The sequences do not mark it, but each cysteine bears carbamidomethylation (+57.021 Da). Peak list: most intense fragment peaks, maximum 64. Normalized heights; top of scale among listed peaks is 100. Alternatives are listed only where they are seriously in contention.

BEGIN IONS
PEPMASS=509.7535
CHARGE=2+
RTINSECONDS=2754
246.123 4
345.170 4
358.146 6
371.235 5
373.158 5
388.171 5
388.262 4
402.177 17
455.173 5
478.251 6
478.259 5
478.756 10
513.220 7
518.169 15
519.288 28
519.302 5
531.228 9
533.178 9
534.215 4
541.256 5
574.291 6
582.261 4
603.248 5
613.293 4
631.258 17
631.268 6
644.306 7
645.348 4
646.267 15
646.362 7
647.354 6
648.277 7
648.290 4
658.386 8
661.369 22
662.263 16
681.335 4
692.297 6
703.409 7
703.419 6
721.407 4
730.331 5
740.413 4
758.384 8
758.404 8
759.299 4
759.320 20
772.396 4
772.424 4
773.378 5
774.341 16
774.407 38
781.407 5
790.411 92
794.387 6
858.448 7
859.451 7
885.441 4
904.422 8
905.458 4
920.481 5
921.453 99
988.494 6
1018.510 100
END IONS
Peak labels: 388.26 y3 +QIK | 661.37 y5 +CL | 790.41 y6 +E | 921.45 y7 +M | 358.15 b3 +PME | 518.17 b4 +C | 631.26 b5 +L | 759.32 b6 +Q | 371.24 y3-NH3 | 772.40 y6-H2O | 773.38 y6-NH3 | 904.42 y7-NH3 | 1018.51 p | 402.18 internal CLQ
Assignment: PMECLQIK
Posterior probability: 0.99
Lower-ranked matches: none
Modifications: only the fixed ones | Elemental formula: C43H75N11O13S2 | Theoretical neutral mass: 1017.4987 Da | Error: -6.2 ppm | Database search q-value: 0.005 | Specificity: one end was not made by the enzyme | Order taken from the database: I7-K8

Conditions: Material from Chryseobacterium nematophagum was analysed. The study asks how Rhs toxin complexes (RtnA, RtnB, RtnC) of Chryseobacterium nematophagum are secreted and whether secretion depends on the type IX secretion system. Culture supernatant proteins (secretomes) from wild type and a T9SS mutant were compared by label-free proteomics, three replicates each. Sample conditions: material: culture supernatant (secreted proteins); genotype: wild type; time: overnight culture; extract: TCA precipitation. Digestion: trypsin. Measurements were performed with timsTOF HT as the instrument.